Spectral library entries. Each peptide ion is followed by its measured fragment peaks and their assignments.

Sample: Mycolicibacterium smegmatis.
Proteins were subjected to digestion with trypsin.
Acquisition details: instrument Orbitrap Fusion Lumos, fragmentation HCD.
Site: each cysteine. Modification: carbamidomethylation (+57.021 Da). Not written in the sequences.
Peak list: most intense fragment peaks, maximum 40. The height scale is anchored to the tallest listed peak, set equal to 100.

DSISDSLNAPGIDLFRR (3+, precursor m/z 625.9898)
160.052|6
169.673|5
175.070|9 <a2+>
178.211|32
186.273|5
190.777|5
201.123|6 <int. SI>
203.065|8 <b2+>
220.939|6
298.138|11 <b3-H2O+>
298.799|5
326.173|6
350.476|6
353.702|6 <y5++>
403.178|6 <b4+>
439.143|7
450.318|6
487.279|7 <y8++>
527.292|9
540.114|6
579.820|8 <y10++>
580.324|10 <y10++ 13C>
636.363|10 <y11++>
679.877|33 <y12++>
737.390|27 <y13++>
772.397|12 <y14-NH3++>
780.906|100 <y14++>
824.409|6
825.465|6
831.918|8
837.449|11 <y15++>
1089.444|6
1456.199|6
1621.521|7
1779.322|8
Reliability: confident, 99%

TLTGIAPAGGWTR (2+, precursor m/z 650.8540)
129.102|3
165.102|3
175.119|2 <y1+>
187.143|38 <a2+>
197.127|3 <b2-H2O+>
215.138|23 <b2+>
227.138|2
244.165|3
254.149|3 <int. LTG-H2O>
272.159|15 <int. LTG>
298.175|2 <b3-H2O+>
316.185|5 <b3+>
343.197|7 <int. TGIA>
355.196|14 <b4-H2O+>
359.028|5
372.692|11 <y7++>
373.206|7 <b4+>
408.212|7 <y8++>
426.234|6
440.285|5
458.296|7 <a5+>
468.279|9 <b5-H2O+>
486.290|4 <b5+>
521.305|3
529.335|2
534.783|4 <y11-H2O++>
539.317|9 <b6-H2O+>
576.288|3 <y5+>
641.845|4 <parent-H2O++>
647.323|3 <y6+>
727.348|2 <y7-NH3+>
744.376|100 <y7+>
754.417|2
786.398|2
815.412|63 <y8+>
821.415|2
821.917|5
928.496|6 <y9+>
985.516|16 <y10+>
1086.564|23 <y11+>
Reliability: confident, 99%

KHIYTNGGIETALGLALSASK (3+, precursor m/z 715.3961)
187.086|8
201.123|7
234.144|8 <y2+>
260.138|33
262.139|6
288.133|41
305.181|6 <y3+>
333.187|7
371.170|19
389.181|13
392.213|23 <y4+>
462.229|7
470.239|8
505.296|16 <y5+>
529.223|10
576.333|15 <y6+>
598.805|15 <b11-H2O++>
607.810|8 <b11++>
634.324|16 <b12-H2O++>
643.329|14 <b12++>
652.365|9
689.417|10 <y7+>
706.858|9
739.324|10
746.438|56 <y8+>
756.347|8
771.433|100
838.390|12
855.418|21
859.523|27 <y9+>
871.438|13 <b8+>
886.460|13
930.558|9 <y10+>
943.481|73
984.521|6 <b9+>
1031.609|6 <y11+>
1042.549|39
1063.501|13
1143.596|81
1192.545|25
Reliability: confident, 99%

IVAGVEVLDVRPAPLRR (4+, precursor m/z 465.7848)
157.097|14 <int. GV>
175.118|57 <y1+>
178.222|60
183.112|17
183.148|16 <int. PL-CO>
185.164|100 <a2+>
201.123|24 <int. VE-CO>
209.102|24
211.143|18 <int. PL>
213.159|39 <b2+>
228.133|19 <int. VAG>
229.117|35 <int. VE>
322.208|15 <y8+++>
322.544|15 <y8+++ 13C>
367.172|16
372.242|10
468.279|42
482.810|60 <y8++>
507.639|25
540.324|21 <y9++>
549.990|25 <y15+++>
596.866|44 <y10++>
603.344|25
632.869|17
646.399|67 <y11++>
702.413|36 <y12-NH3++>
710.920|88 <y12++>
711.422|88 <y12++ 13C>
722.355|56
788.965|21 <y14++>
789.466|29 <y14++ 13C>
818.452|13
835.439|17
1247.722|12
1513.139|11
Reliability: confident, 99%